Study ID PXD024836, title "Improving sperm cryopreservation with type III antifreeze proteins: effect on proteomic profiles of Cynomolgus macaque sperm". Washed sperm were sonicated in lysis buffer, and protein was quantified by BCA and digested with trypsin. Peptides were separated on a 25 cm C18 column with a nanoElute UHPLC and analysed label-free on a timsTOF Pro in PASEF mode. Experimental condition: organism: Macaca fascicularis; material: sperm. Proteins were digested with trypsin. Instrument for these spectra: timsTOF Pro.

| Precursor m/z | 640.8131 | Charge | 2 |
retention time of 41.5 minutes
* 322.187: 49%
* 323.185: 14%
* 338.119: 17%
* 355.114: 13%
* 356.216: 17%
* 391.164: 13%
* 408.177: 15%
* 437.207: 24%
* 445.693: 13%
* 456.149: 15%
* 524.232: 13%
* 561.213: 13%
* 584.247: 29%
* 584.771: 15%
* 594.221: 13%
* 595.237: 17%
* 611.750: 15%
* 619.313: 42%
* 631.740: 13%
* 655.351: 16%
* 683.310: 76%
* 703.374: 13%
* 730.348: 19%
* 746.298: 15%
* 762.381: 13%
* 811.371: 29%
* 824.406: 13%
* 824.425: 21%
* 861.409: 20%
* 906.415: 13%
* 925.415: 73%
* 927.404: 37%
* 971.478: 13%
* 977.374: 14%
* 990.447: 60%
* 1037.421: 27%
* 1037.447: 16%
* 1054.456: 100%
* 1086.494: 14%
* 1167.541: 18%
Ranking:
- IIENQVM(+15.99)DFR (99%)
Formula: C55H89N15O18S
Precursor mass error: -8.9 ppm
Matched intensity: 44%
Cleavages seen: 7 of 9
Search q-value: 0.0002
Measured neutral mass: 1279.612 Da
Cleavage: one end was not made by the enzyme
Order not shown by the fragments: M7-D8, F9-R10
Peak labels: 322.187 y2; 356.216 b3; 584.247 y4; 619.313 y5-CH4SO; 683.310 y5; 811.371 y6; 925.415 y7; 1054.456 y8; 1167.541 y9